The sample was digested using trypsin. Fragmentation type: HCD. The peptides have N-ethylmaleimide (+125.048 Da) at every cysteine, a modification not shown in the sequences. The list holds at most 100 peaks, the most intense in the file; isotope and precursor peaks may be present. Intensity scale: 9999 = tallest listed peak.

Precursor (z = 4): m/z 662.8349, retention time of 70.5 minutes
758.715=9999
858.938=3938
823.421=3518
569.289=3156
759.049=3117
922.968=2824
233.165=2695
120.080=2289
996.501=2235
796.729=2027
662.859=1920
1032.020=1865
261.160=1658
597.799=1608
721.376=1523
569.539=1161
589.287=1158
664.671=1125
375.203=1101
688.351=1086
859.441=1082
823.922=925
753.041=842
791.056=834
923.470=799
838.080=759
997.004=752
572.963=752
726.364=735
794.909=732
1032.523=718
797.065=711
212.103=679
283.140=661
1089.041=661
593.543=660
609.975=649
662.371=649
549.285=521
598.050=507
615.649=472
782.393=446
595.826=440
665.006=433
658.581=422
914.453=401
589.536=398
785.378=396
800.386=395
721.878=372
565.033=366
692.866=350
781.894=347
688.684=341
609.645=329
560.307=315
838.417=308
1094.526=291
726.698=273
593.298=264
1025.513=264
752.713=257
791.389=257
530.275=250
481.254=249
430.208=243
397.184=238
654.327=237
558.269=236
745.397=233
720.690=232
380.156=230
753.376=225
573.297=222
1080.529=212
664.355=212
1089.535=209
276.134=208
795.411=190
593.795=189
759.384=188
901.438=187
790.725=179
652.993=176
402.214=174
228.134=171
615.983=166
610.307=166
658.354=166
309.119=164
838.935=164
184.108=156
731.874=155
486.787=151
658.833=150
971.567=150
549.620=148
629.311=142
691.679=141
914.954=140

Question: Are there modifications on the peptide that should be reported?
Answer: None.

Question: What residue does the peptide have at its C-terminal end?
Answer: Residue: arginine (R).

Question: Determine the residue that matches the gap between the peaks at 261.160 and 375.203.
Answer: Taking the difference yields 114.043, in agreement with asparagine (N), residue mass 114.043.

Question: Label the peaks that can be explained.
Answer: 745.40 -> y_7 | 560.31 -> y_10^2+ +FAR | 595.83 -> y_11^2+ +A | 692.87 -> y_13^2+ +GH | 721.38 -> y_14^2+ +G | 481.25 -> y_14^3+ | 794.91 -> y_15^2+ +F | 530.28 -> y_15^3+ | 823.42 -> y_16^2+ +G | 549.29 -> y_16^3+ | 858.94 -> y_17^2+ +A | 572.96 -> y_17^3+ | 922.97 -> y_18^2+ +Q | 615.65 -> y_18^3+ | 996.50 -> y_19^2+ +F | 664.67 -> y_19^3+ | 1032.02 -> y_20^2+ +A | 688.35 -> y_20^3+ | 1089.04 -> y_21^2+ +N | 726.36 -> y_21^3+ | 758.72 -> y_22^3+ +P | 569.29 -> y_22^4+ | 796.73 -> y_23^3+ +N | 597.80 -> y_23^4+ | 261.16 -> b_2 +FL | 375.20 -> b_3 +N | 752.71 -> b_22^3+ | 1080.53 -> y_21-17^2+ | 914.45 -> b_8-18 | 233.17 -> a_2 | 658.58 -> prec-17^4+ | 184.11 -> int. NP-28 | 212.10 -> int. NP | 228.13 -> int. LN | 276.13 -> int. FQ | 283.14 -> int. PNA | 397.18 -> int. NPNA | 430.21 -> int. PNAF | 558.27 -> int. PNAFQ | 120.08 -> imm. F | 549.62 -> y_16^3+ M+1 | 569.54 -> y_22^4+ M+1 | 573.30 -> y_17^3+ M+1 | 598.05 -> y_23^4+ M+1 | 615.98 -> y_18^3+ M+1 | 658.83 -> prec-17^4+ M+1 | 665.01 -> y_19^3+ M+1 | 688.68 -> y_20^3+ M+1 | 721.88 -> y_14^2+ M+1 | 726.70 -> y_21^3+ M+1 | 759.05 -> y_22^3+ M+1 | 759.38 -> y_22^3+ M+2 | 795.41 -> y_15^2+ M+1 | 797.07 -> y_23^3+ M+1 | 823.92 -> y_16^2+ M+1 | 859.44 -> y_17^2+ M+1 | 923.47 -> y_18^2+ M+1 | 997.00 -> y_19^2+ M+1 | 1032.52 -> y_20^2+ M+1 | 1089.54 -> y_21^2+ M+1

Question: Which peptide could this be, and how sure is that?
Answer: FLNPNAFQAGFGGHAFARPPASAFR (confidence 99%)